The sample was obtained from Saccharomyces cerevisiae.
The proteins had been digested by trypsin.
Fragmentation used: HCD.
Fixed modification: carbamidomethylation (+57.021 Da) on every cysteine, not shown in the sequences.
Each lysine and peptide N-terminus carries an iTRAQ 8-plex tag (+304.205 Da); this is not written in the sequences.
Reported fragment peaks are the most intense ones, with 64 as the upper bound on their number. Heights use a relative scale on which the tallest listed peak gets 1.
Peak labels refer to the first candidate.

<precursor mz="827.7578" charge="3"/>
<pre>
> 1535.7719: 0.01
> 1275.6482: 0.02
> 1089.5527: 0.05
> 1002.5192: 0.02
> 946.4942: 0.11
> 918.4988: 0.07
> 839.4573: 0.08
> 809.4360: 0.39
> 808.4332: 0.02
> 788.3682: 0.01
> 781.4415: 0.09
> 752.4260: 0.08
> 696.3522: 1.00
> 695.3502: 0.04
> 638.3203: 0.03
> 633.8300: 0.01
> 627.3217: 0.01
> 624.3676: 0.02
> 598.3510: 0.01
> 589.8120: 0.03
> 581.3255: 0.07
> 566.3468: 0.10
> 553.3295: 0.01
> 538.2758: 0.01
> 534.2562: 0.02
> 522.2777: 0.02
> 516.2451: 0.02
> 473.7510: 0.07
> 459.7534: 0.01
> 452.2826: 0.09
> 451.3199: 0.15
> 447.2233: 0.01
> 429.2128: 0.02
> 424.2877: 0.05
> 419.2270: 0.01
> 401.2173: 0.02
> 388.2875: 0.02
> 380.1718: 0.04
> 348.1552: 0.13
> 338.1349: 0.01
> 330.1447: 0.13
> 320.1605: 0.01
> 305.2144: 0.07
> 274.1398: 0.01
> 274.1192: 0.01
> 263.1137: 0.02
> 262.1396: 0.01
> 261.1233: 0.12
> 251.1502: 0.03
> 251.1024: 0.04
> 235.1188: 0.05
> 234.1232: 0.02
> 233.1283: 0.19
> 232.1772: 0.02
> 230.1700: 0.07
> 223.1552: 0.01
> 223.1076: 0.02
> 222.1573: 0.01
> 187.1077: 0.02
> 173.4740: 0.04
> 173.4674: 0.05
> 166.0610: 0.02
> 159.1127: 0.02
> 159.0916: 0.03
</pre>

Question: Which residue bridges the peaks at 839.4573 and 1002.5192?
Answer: The gap comes to 163.0619. The residue that fits is tyrosine (Y), residue mass 163.0633.

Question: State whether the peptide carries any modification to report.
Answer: No, there is none to report.

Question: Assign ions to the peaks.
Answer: 451.3199: y1, 566.3468: y2, 752.4260: y3, 839.4573: y4, 1002.5192: y5, 1089.5527: y6, 1275.6482: y8, 1535.7719: y10, 452.2826: b1, 581.3255: b2, 696.3522: b3, 809.4360: b4, 946.4942: b5, 473.7510: b5++, 522.2777: b6++, 424.2877: a1, 553.3295: a2, 781.4415: a4, 918.4988: a5, 159.1127: internal SV-CO, 187.1077: internal SV, 223.1076: internal YS-CO, 223.1552: internal IH-CO, 233.1283: internal PY-CO, 235.1188: internal HP, 251.1024: internal YS, 251.1502: internal IH, 261.1233: internal PY, 274.1192: internal SW, 274.1398: internal SVS, 330.1447: internal PYS-H2O, 338.1349: internal SYS, 348.1552: internal PYS, 447.2233: internal PYSV, 534.2562: internal PYSVS, 159.0916: immonium W, 305.2144: cleaved tag

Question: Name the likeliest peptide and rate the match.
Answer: FEDIHPYSVSYSWDK
Posterior probability: 0.99

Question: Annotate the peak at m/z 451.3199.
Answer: The ion y1 gives the peak at m/z 451.3199; it corresponds to the last residue (K), charge 1+.

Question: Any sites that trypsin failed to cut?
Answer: Zero.

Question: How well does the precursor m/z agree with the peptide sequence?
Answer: Theory gives m/z 827.7564; the error is then +1.7 ppm.